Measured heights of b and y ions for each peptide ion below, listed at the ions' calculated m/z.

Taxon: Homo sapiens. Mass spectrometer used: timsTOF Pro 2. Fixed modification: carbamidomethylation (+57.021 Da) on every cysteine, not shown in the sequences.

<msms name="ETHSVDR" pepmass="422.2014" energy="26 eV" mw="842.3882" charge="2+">
<mz>290.146 368.156 389.214 455.188 476.246 613.305 669.284 714.353</mz>
<intensity>0.09 0.11 0.07 0.06 1.00 0.34 0.08 0.06</intensity>
<assignment>"y(2)" "b(3)" "y(3)" "b(4)" "y(4)" "y(5)" "b(6)" "y(6)"</assignment>
</msms>

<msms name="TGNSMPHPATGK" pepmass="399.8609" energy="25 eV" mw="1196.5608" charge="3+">
<mz>204.134 305.182 354.195 360.151 363.155 376.219 419.716 463.232 473.272 610.331 707.383 725.304 838.424 893.393 925.456</mz>
<intensity>0.18 0.16 0.21 0.13 0.25 0.21 0.18 0.15 1.00 0.13 0.26 0.04 0.04 0.08 0.17</intensity>
<assignment>"y(2)" "y(3)" "y(7)++" "b(4)" "b(7)++" "y(4)" "y(8)++" "y(9)++" "y(5)" "y(6)" "y(7)" "b(7)" "y(8)" "b(9)" "y(9)"</assignment>
</msms>

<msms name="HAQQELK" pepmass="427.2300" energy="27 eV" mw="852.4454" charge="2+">
<mz>209.103 260.197 337.162 389.239 465.220 517.298 594.263 645.357 707.347 716.394</mz>
<intensity>0.42 0.82 0.21 0.75 0.67 0.18 0.77 0.86 0.53 1.00</intensity>
<assignment>"b(2)" "y(2)" "b(3)" "y(3)" "b(4)" "y(4)" "b(5)" "y(5)" "b(6)" "y(6)"</assignment>
</msms>

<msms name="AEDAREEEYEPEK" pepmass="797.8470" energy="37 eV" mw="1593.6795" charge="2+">
<mz>373.208 502.251 665.314 672.295 1093.443 1222.486</mz>
<intensity>0.97 0.33 0.90 0.85 0.87 1.00</intensity>
<assignment>"y(3)" "y(4)" "y(5)" "b(6)" "b(9)" "b(10)"</assignment>
</msms>

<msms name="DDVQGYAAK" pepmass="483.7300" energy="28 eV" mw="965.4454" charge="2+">
<mz>218.150 231.061 289.187 330.130 452.250 458.188 509.272 515.210 637.330 678.273 736.399 851.426</mz>
<intensity>0.17 0.33 0.33 0.17 0.12 0.27 1.00 0.25 0.48 0.06 0.47 0.06</intensity>
<assignment>"y(2)" "b(2)" "y(3)" "b(3)" "y(4)" "b(4)" "y(5)" "b(5)" "y(6)" "b(6)" "y(7)" "y(8)"</assignment>
</msms>

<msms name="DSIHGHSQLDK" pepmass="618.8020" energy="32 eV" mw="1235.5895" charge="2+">
<mz>262.140 375.224 453.209 503.282 510.231 590.314 647.290 727.373 734.322 784.395 862.380 921.454 975.464 1090.491</mz>
<intensity>0.72 0.97 0.80 0.55 0.16 1.00 0.39 0.56 0.45 0.17 0.34 0.47 0.16 0.16</intensity>
<assignment>"y(2)" "y(3)" "b(4)" "y(4)" "b(5)" "y(5)" "b(6)" "y(6)" "b(7)" "y(7)" "b(8)" "y(8)" "b(9)" "b(10)"</assignment>
</msms>